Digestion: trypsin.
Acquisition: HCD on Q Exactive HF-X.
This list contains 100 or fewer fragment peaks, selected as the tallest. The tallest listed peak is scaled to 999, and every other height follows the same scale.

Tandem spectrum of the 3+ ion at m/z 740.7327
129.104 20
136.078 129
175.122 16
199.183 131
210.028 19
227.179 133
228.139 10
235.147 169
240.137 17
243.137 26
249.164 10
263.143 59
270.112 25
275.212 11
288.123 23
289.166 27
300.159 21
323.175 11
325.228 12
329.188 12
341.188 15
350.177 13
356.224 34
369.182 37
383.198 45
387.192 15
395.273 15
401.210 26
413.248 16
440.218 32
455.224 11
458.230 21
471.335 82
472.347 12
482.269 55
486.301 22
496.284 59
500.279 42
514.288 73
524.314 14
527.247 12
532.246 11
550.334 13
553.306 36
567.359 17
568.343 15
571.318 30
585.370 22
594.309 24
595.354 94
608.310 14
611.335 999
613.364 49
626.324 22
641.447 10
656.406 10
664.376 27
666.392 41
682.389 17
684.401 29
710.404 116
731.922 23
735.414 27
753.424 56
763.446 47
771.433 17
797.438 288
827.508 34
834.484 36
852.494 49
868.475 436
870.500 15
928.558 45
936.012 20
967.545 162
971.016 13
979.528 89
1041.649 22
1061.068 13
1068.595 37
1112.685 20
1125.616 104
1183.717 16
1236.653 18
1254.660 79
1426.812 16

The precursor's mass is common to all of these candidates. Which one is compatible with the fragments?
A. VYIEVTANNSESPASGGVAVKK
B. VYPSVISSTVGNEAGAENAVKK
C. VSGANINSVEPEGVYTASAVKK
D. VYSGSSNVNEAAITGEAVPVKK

VYSGSSNVNEAAITGEAVPVKK, listed as D. Matching the b and y ions to the spectrum gives 3 for A, 4 for B, 1 for C and 14 for D.

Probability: 99%
Fragment ions: a2 at 235.15 | imm. Y at 136.08 | y20++ at 979.53 | y4 at 471.34 | b2 at 263.14 | y15++ at 763.45 | y9 at 928.56 | y8 at 827.51 | y10 at 1041.65 | y1-H2O at 129.10 | y19++ at 936.01 | y11 at 1112.69 | y12 at 1183.72 | y14 at 1426.81 | b3 at 350.18 | y21++ at 1061.07 | y20-NH3++ at 971.02 | y2 at 275.21 | y6 at 641.45
Looks chimeric with: ILEGTVASVPPQGGR, 2+, precursor 740.92. Ions: y1 at 175.12 | b2 at 227.18 | y3 at 289.17 | b3 at 356.22 | b4 at 413.25 | y6 at 611.34 | b6 at 613.36 | b7 at 684.40 | y7 at 710.40 | b8 at 771.43 | y8 at 797.44 | y9 at 868.48 | y10 at 967.55 | y11 at 1068.60 | y12 at 1125.62 | y13 at 1254.66